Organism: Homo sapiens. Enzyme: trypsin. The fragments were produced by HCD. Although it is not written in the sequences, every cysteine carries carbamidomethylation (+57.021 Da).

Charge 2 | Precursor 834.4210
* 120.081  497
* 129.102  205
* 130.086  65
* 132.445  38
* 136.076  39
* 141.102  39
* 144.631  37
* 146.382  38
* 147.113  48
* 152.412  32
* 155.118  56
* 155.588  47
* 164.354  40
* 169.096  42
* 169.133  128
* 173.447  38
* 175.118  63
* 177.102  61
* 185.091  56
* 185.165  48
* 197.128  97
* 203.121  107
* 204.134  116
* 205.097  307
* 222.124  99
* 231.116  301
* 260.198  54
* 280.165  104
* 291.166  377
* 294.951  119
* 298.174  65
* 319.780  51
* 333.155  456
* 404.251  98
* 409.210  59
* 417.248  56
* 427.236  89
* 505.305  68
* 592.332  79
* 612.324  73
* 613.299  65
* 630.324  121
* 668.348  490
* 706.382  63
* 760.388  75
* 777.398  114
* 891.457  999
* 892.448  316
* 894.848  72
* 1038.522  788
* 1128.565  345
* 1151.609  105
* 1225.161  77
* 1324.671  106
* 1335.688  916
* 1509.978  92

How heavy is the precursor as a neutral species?
1666.827 Da, obtained as 2 × (m/z − 1.00728).

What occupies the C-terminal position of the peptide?
Lysine (K).

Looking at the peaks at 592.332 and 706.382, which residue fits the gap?
Peak-to-peak difference 114.050; matches asparagine (N), residue mass 114.043.

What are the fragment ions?
- Imm-F, 120.08
- y1-H2O, 129.10
- y1-NH3, 130.09
- y1, 147.11
- a2, 177.10
- PS internal, 185.09
- y2, 204.13
- b2, 205.10
- PSL-H2O internal, 280.17
- y3, 291.17
- PSL internal, 298.17
- b3, 333.16
- y4, 404.25
- y8-NH3^2, 409.21
- y6, 592.33
- b6-NH3, 613.30
- b6, 630.32
- y13^2, 668.35
- y7, 706.38
- b7, 777.40
- y9, 891.46
- y10, 1038.52
- y11, 1151.61
- y13, 1335.69

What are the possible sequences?
FGQPSLFGQNSTLSGK
ID confidence: 0.99

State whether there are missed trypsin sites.
None were missed.